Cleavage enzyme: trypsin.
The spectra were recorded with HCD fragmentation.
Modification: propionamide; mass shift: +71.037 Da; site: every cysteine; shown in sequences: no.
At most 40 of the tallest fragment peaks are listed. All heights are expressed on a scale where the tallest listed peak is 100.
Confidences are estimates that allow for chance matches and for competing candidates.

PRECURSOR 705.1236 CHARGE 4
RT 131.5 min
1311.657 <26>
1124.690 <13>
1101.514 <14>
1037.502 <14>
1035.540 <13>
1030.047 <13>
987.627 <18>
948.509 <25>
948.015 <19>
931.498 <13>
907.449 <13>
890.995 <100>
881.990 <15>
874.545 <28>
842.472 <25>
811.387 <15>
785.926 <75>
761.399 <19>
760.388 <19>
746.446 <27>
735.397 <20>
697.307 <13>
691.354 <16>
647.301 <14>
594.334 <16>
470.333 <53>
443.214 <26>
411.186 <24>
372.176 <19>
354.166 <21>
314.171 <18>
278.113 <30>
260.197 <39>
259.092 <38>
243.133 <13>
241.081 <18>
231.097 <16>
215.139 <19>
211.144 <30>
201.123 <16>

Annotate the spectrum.
260.20 is y2 +IK, 470.33 is y4 +PI, 746.45 is y6 +FE, 874.55 is y7 +K, 987.63 is y8 +L, 1124.69 is y9 +H, 735.40 is y12++ +DET, 785.93 is y13++ +T, 842.47 is y14++ +L, 891.00 is y15++ +P, 594.33 is y15+++, 948.02 is y16++ +N, 314.17 is b3 +AIE, 443.21 is b4 +E, 760.39 is b7 +LGF, 1037.50 is b9 +YN, 691.35 is b18+++, 881.99 is y15-H2O++, 211.14 is PL internal, 215.14 is LT internal, 231.10 is ET internal, 241.08 is EE-H2O internal, 243.13 is IE internal, 259.09 is EE internal, 278.11 is YN internal, 354.17 is IEE-H2O internal, 372.18 is IEE internal, 948.51 is y16++ M+1

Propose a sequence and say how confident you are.
AIEELGFYNPLTDETHLKFEPIIK
Probability: 0.99